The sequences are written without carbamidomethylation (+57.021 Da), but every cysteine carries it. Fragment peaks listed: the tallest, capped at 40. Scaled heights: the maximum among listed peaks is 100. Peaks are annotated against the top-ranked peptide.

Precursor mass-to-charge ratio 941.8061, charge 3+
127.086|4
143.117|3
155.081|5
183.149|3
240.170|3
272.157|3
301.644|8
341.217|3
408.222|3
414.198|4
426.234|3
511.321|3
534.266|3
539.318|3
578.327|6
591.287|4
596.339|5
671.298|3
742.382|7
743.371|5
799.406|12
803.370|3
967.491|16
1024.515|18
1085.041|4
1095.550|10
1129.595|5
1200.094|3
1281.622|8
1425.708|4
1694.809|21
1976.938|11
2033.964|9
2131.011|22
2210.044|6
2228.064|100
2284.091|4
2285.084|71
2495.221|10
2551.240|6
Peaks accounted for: GP-28 internal 127.086, a2 143.117, GP internal 155.081, b3 272.157, b5-18 408.222, P[+15.9949]GDK internal 414.198, b5 426.234, a6 511.321, b6 539.318, b7-18 578.327, b7 596.339, y8 742.382, y9 799.406, y11 967.491, y12 1024.515, y13 1095.550, b14 1129.595, y15 1281.622, y19 1694.809, y23 1976.938, y24 2033.964, y25 2131.011, y26-18 2210.044, y26 2228.064, y27 2285.084, y29 2495.221
Match: GLTGPIGPPGPGGAP[+15.9949]GDKGEAGPAGPSGPTGAR
Match probability: 30%
Observed mass: 2822.396 Da

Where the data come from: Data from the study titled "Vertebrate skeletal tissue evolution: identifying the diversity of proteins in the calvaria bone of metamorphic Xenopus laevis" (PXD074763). Organism(s): Xenopus laevis. Sample conditions: material: calvaria bone (frontoparietal); time: stage NF60 (metamorphic tadpole). Protein cleavage by trypsin. Tandem mass spectra were obtained on Q Exactive HF-X. These are deconvoluted peaks, so an ion of higher charge, the precursor included, can appear at its 1+ m/z.